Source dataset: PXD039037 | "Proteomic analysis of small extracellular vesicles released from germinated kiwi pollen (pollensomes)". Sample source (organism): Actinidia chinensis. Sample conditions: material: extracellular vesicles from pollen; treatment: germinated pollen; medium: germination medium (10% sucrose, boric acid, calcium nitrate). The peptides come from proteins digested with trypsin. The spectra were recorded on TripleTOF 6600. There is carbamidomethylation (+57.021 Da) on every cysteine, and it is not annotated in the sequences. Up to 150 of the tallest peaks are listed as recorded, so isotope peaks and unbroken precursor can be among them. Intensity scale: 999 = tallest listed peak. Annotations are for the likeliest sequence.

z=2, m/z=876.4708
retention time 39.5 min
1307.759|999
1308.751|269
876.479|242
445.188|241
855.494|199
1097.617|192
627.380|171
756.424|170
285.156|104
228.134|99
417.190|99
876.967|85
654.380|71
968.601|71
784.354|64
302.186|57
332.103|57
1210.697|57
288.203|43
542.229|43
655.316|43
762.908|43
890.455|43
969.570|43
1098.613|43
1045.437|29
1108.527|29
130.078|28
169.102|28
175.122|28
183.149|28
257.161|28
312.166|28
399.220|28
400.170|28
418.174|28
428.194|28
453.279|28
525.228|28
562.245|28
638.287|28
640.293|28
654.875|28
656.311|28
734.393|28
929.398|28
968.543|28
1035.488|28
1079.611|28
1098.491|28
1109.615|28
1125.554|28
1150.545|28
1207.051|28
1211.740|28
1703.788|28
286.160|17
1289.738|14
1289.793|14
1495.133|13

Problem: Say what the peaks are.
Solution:
| m/z | ion |
|---|---|
| 288.203 | y2 |
| 627.380 | y5 |
| 756.424 | y6 |
| 855.494 | y7 |
| 1097.617 | y9 |
| 1210.697 | y10 |
| 1307.759 | y11 |
| 654.380 | y11^2 |
| 734.393 | y12^2 |
| 762.908 | y13^2 |
| 228.134 | b2 |
| 285.156 | b3 |
| 445.188 | b4 |
| 542.229 | b5 |
| 655.316 | b6 |
| 784.354 | b7 |
| 1125.554 | b10 |
| 1079.611 | y9-H2O |
| 1289.738 | y11-H2O |
| 638.287 | b6-NH3 |
| 1108.527 | b10-NH3 |
| 257.161 | a3 |
| 417.190 | a4 |
| 332.103 | int. NGC |
| 428.194 | int. GCPI |
| 286.160 | b3 iso1 |
| 1098.613 | y9 iso1 |
| 1308.751 | y11 iso1 |

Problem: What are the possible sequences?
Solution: INGCPIELVEPEILR
Certainty: high

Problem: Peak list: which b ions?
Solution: b2, b3, b4, b5, b6, b7 and b10.

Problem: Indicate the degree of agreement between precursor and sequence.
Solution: Calc. m/z 876.4717, error -1.0 ppm.